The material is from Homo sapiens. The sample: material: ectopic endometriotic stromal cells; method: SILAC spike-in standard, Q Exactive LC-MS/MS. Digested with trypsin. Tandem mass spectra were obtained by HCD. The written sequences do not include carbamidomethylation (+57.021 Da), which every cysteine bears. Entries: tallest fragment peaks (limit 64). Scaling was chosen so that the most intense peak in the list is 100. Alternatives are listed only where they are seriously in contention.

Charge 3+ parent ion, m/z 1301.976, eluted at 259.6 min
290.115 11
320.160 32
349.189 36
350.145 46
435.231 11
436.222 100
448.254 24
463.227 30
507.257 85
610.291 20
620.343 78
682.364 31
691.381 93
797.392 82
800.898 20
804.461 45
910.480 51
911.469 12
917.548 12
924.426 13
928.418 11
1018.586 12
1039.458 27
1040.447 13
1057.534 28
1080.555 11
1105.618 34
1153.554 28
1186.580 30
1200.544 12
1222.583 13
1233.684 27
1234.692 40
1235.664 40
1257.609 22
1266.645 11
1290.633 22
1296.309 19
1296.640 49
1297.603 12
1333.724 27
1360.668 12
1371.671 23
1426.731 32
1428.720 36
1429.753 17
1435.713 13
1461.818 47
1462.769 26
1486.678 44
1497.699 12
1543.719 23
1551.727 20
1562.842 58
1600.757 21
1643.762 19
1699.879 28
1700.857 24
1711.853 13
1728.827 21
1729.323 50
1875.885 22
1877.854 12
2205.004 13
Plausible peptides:
1. YGVKPHDIFEANDLFENTNHTQ[+0.9840]VQSTLLALASMAK, probability 0.70
2. YGVKPHDIFEANDLFENTNHTQVQ[+0.9840]STLLALASMAK, probability 0.25
Source protein: Calponin-1 (CNN1, P51911) | Location: 98-132 | Measured neutral mass: 3902.906 Da
Annotation (best match):
290.115 11 int ASM
320.160 32 b3
349.189 36 y3
350.145 46 int PHD
435.231 11 n/a
436.222 100 y4
448.254 24 b4
463.227 30 int PHDI
507.257 85 y5
610.291 20 n/a
620.343 78 y6
682.364 31 b6
691.381 93 y7
797.392 82 b7
800.898 20 n/a
804.461 45 y8
910.480 51 b8
911.469 12 n/a
917.548 12 y9
924.426 13 n/a
928.418 11 n/a
1018.586 12 y10
1039.458 27 n/a
1040.447 13 n/a
1057.534 28 b9
1080.555 11 n/a
1105.618 34 y11
1153.554 28 n/a
1186.580 30 b10
1200.544 12 n/a
1222.583 13 n/a
1233.684 27 y12
1234.692 40 y12 M+1
1235.664 40 n/a
1257.609 22 b11
1266.645 11 n/a
1290.633 22 n/a
1296.309 19 p-NH3 3+
1296.640 49 p-NH3 3+ M+1
1297.603 12 n/a
1333.724 27 n/a
1360.668 12 n/a
1371.671 23 b12
1426.731 32 n/a
1428.720 36 n/a
1429.753 17 n/a
1435.713 13 n/a
1461.818 47 y14
1462.769 26 n/a
1486.678 44 b13
1497.699 12 y27 2+
1543.719 23 n/a
1551.727 20 n/a
1562.842 58 y15
1600.757 21 n/a
1643.762 19 n/a
1699.879 28 y16
1700.857 24 n/a
1711.853 13 n/a
1728.827 21 y31 2+
1729.323 50 y31 2+ M+1
1875.885 22 b16
1877.854 12 n/a
2205.004 13 b19